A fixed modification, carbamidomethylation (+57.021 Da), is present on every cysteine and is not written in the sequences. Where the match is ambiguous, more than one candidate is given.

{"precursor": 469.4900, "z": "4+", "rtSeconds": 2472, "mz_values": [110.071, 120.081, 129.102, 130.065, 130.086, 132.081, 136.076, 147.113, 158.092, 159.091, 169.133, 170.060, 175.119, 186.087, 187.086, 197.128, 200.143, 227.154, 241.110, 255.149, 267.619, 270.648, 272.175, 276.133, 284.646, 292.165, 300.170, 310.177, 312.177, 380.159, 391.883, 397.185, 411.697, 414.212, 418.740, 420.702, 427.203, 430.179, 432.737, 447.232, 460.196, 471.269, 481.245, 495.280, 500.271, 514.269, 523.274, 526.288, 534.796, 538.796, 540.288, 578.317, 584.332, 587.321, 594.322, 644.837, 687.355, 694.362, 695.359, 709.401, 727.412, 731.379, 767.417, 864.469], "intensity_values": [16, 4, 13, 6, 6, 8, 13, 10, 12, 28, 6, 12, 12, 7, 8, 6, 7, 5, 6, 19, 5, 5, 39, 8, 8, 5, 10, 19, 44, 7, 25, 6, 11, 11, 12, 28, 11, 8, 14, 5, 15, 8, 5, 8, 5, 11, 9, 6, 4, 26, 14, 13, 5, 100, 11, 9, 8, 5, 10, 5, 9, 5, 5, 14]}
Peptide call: WIN[Deamidated]ATDPSARTLTHYK
How sure: 95%
Modifications: deamidation on N3; Theoretical neutral mass: 1873.9323 Da; Mass error: -0.7 ppm; Bonds covered: 9 of 15; From protein: Asparagine synthetase [glutamine-hydrolyzing] (ASNS, P08243)
Fragment matches: 147.113 (y1), 310.177 (y2), 447.232 (y3), 495.280 (y8^2+), 538.796 (y9^2+), 587.321 (y10^2+), 391.883 (y10^3+), 644.837 (y11^2+), 695.359 (y12^2+), 300.170 (b2), 129.102 (y1-H2O), 130.086 (y1-NH3), 292.165 (y2-H2O), 578.317 (y10-H2O^2+), 397.185 (b3-H2O), 272.175 (a2), 110.071 (imm H), 136.076 (imm Y), 159.091 (imm W)

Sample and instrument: Organism of origin: Homo sapiens. Peptides were produced with trypsin as the protease. Spectra were acquired by HCD fragmentation.